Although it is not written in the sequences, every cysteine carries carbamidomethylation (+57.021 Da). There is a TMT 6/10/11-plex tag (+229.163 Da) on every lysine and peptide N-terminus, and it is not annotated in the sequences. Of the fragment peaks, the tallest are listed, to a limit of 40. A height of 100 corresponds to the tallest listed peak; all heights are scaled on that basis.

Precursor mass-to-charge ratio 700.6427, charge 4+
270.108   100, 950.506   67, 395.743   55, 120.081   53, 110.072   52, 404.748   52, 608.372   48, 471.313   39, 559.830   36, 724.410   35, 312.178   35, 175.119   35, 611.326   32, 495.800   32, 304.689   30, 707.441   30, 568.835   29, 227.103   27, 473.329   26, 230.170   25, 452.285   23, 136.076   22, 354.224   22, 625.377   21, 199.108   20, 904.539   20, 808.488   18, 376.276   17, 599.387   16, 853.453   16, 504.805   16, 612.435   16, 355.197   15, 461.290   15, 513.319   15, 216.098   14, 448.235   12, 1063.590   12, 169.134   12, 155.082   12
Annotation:
- 175.119: y1
- 312.178: y2
- 611.326: y5
- 724.410: y6
- 853.453: y7
- 950.506: y8
- 1063.590: y9
- 355.197: y9+++
- 471.313: b2
- 608.372: b3
- 304.689: b3++
- 707.441: b4
- 354.224: b4++
- 808.488: b5
- 404.748: b5++
- 461.290: b6++
- 504.805: b7++
- 568.835: b8++
- 625.377: b9++
- 395.743: b5-H2O++
- 904.539: b6-NH3
- 452.285: b6-H2O++
- 495.800: b7-H2O++
- 559.830: b8-H2O++
- 155.082: PG internal
- 199.108: PE-CO internal
- 216.098: SQ internal
- 227.103: PE internal
- 270.108: PGD internal
- 110.072: imm(H)
- 120.081: imm(F)
- 230.170: cleaved tag
Proposed sequence: LQHVTISQLFAPGDLPELGLEHR
Reliability: high, 99%
Mods: only the fixed ones
Molecular formula: C124[13C]4H204N33[15N]O36
Matched intensity: 88%
Bonds covered: 15 of 22
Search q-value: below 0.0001
Protein match: E3 ubiquitin-protein ligase RNF213 (RNF213, Q63HN8)
Residues: 3458-3480
Species: Homo sapiens
Precursor neutral mass: 2798.542 Da
Stretches of unproven order: L1-Q2, F10-D14, G19-E21

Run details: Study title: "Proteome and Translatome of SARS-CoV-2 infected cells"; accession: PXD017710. The sample material stems from Homo sapiens. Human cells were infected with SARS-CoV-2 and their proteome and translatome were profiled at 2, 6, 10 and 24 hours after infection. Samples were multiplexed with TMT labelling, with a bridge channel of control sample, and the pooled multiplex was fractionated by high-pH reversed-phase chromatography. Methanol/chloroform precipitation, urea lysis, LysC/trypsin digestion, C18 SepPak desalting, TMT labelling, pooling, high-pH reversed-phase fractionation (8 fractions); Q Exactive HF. Sample conditions: run type: fraction series; material: cells; fraction: 7. Proteins were digested with trypsin. MS2 spectra: HCD, acquired on Q Exactive HF.